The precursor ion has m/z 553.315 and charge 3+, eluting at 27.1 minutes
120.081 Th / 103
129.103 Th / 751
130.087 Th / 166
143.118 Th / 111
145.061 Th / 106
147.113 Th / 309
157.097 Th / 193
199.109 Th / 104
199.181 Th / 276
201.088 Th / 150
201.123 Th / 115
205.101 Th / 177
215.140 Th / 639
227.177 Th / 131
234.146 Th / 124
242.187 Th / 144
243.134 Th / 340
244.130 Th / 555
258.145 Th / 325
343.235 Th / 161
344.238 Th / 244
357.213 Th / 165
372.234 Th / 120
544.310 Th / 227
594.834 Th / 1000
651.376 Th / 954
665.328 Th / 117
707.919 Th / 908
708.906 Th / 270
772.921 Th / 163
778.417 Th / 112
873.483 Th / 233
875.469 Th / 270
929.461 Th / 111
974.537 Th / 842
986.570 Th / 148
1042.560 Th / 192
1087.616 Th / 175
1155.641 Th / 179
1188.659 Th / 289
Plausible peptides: {"LEAEIKPVLNSMVSK": "99%"}
Explained intensity: 30% | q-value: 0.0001 | Protein match: NAD(P)H: rubredoxin oxidoreductase (NPOR) (MMP1259, Q6LXT8) | Position in protein: 312-326 | Taxon: Methanococcus maripaludis | Order not fixed by the main ion series: A3-K6, P7-V8, N10-V13
Assigned peaks: 129.103 (y1-H2O); 130.087 (y1-NH3); 147.113 (y1); 215.140 (a2); 234.146 (y2); 243.134 (b2); 665.328 (y6); 772.921 (y14(2+)); 778.417 (y7); 974.537 (y9)
Probably mixed in: SGVLITTINERDVIK, 3+, precursor 553.32. Ions: 145.061 (b2); 244.130 (b3); 357.213 (b4); 873.483 (y7); 986.570 (y8); 1087.616 (y9); 1188.659 (y10)

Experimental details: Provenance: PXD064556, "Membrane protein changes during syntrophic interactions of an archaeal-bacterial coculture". Organisms in this study: Nitratidesulfovibrio vulgaris str. Hildenborough and Methanococcus maripaludis S2. Sample details: treatment: monoculture; material: whole cells; medium: CCMA medium, anaerobic, 37 °C; time: stationary phase. Enzyme used for proteolysis: trypsin. Instrument and fragmentation method: Orbitrap Exploris 480, HCD.